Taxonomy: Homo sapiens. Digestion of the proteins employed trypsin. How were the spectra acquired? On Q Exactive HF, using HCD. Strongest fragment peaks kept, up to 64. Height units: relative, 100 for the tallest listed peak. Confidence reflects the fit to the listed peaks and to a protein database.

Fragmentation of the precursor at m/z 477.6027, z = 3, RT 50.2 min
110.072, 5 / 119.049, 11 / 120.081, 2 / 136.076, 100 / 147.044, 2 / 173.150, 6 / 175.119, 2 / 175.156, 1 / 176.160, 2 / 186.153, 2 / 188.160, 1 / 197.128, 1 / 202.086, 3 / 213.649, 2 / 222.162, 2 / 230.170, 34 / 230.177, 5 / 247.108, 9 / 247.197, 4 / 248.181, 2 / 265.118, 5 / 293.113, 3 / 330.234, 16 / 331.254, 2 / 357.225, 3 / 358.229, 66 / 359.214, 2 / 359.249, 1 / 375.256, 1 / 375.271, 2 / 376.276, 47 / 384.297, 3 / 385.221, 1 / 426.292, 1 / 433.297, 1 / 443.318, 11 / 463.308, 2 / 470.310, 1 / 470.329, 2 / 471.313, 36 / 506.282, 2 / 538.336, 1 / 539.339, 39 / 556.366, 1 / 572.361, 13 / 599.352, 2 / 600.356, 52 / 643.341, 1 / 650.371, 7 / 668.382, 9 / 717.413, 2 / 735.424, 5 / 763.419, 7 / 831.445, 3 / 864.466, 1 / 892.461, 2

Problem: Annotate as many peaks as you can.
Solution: y1 at 376.276, y2 at 539.339, y3 at 668.382, y4 at 831.445, b1 at 358.229, b2 at 471.313, b3 at 600.356, b4 at 763.419, b5 at 892.461, y1-NH3 at 359.249, y3-H2O at 650.371, a1 at 330.234, a2 at 443.318, a3 at 572.361, a4 at 735.424, a5 at 864.466, internal EY-CO at 265.118, internal EY at 293.113, imm. Y at 136.076, cleaved tag at 230.170

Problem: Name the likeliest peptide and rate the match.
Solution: [TMT6plex]-QIEYEYK[TMT6plex]
P(correct): 99%

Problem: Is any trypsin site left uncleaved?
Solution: None were missed.

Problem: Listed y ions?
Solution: y1, y2, y3 and y4.

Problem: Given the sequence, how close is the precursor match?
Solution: Calculation gives m/z 477.6026, hence an error of +0.3 ppm.